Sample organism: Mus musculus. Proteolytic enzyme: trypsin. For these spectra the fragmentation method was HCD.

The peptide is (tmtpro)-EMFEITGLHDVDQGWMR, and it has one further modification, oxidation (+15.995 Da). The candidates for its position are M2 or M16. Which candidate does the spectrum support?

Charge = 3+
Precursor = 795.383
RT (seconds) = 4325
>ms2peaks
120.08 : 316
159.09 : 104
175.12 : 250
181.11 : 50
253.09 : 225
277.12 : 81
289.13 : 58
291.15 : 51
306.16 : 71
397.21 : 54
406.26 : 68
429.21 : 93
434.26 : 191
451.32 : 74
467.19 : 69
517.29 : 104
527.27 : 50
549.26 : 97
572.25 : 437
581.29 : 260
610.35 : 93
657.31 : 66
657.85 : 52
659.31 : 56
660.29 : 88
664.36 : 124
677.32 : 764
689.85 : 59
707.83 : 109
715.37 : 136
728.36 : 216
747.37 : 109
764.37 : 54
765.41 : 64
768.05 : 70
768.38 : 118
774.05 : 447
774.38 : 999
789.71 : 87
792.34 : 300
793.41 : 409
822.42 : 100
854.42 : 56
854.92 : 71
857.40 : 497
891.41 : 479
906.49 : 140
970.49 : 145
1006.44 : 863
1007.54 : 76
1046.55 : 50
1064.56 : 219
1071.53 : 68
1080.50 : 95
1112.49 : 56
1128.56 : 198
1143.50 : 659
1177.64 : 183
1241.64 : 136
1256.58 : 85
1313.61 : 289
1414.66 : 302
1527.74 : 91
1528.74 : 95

Putting the modification on M2 matches y5 at 677.32, y8 at 1006.44 and y9 at 1143.50; putting it on M16 does not. Assigned site M2: (tmtpro)-EM(ox)FEITGLHDVDQGWMR.

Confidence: 99%
Identified fragments: 120.08 [imm F], 159.09 [imm W], 175.12 [y1], 253.09 [internal HD], 277.12 [internal FE], 289.13 [y2-NH3], 306.16 [y2], 406.26 [a1], 434.26 [b1], 467.19 [internal HDVD], 517.29 [b2-CH4SO], 549.26 [y4], 572.25 [y9++], 581.29 [b2], 657.31 [y11++], 660.29 [y5-NH3], 664.36 [b3-CH4SO], 677.32 [y5], 689.85 [b9++], 707.83 [y12++], 728.36 [b3], 747.37 [b10++], 764.37 [y13++], 774.05 [prec-CH4SO+++], 774.38 [prec-CH4SO+++ isotope], 789.71 [prec-NH3+++], 792.34 [y6], 793.41 [b4-CH4SO], 854.42 [b12++], 854.92 [b12++ isotope], 857.40 [b4], 891.41 [y7], 906.49 [b5-CH4SO], 970.49 [b5], 1006.44 [y8], 1007.54 [b6-CH4SO], 1064.56 [b7-CH4SO], 1071.53 [b6], 1128.56 [b7], 1143.50 [y9], 1177.64 [b8-CH4SO], 1241.64 [b8], 1256.58 [y10], 1313.61 [y11], 1414.66 [y12], 1527.74 [y13], 1528.74 [y13 isotope]